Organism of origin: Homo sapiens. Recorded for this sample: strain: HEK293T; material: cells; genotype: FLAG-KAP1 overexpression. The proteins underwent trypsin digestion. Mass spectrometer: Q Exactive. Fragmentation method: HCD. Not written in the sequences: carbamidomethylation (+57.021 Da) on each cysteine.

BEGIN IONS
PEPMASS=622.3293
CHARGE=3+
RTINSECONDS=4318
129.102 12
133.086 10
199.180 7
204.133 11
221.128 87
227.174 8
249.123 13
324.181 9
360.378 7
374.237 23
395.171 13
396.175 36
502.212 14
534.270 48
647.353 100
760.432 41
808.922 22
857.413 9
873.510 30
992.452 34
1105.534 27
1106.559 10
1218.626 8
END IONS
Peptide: TFDEKELELIICGLGK
Confidence: probable
Mods: only the fixed ones; Chemical formula: C83H137N19O27S; Precursor mass error: +0.5 ppm; Share of listed intensity explained: 85%; From protein: E3 ubiquitin-protein ligase SMURF2 (SMURF2, Q9HAU4)
Assigned peaks: [(129.102, "y1-H2O"), (199.180, "int LI-CO"), (204.133, "y2"), (221.128, "a2"), (227.174, "int LI"), (249.123, "b2"), (324.181, "y6^2+"), (374.237, "y4"), (502.212, "int DEKE"), (534.270, "y5"), (647.353, "y6"), (760.432, "y7"), (808.922, "y14^2+"), (873.510, "y8"), (992.452, "b8"), (1105.534, "b9"), (1218.626, "b10")]